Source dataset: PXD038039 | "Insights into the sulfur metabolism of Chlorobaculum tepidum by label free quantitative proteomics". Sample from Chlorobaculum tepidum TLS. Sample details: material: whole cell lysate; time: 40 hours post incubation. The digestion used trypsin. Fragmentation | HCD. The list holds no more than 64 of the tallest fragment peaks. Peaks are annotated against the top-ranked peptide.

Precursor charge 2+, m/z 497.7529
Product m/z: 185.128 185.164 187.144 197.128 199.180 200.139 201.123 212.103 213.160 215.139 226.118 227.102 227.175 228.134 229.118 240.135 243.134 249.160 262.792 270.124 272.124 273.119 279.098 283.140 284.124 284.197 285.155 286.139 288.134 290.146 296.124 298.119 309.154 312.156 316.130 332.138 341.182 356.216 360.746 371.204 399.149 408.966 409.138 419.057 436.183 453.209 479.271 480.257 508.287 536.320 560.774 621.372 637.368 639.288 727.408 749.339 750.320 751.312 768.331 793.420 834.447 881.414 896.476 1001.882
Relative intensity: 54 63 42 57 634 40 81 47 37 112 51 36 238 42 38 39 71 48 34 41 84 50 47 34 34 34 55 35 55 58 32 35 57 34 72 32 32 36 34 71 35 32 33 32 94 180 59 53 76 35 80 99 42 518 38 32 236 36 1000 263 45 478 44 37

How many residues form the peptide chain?
7 residues in total.

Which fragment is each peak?
  290.146 y2 +DR
  453.209 y3 +Y
  639.288 y4 +W
  768.331 y5 +E
  881.414 y6 +L
  227.175 b2 +IL
  356.216 b3 +E
  273.119 y2-NH3
  436.183 y3-NH3
  750.320 y5-H2O
  199.180 a2
  215.139 int LE-CO
  243.134 int LE
  279.098 int YD
  288.134 int EW-CO
  298.119 int EW-H2O
  316.130 int EW

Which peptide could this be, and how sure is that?
ILEWYDR, high, 99%

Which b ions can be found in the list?
b2 and b3.

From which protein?
UDP-glucose 4-epimerase (galE, Q8KGE4), residues 150 to 156.

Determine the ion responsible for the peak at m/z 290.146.
Peak m/z 290.146 -> y2: the last 2 residues (DR), charge 1+.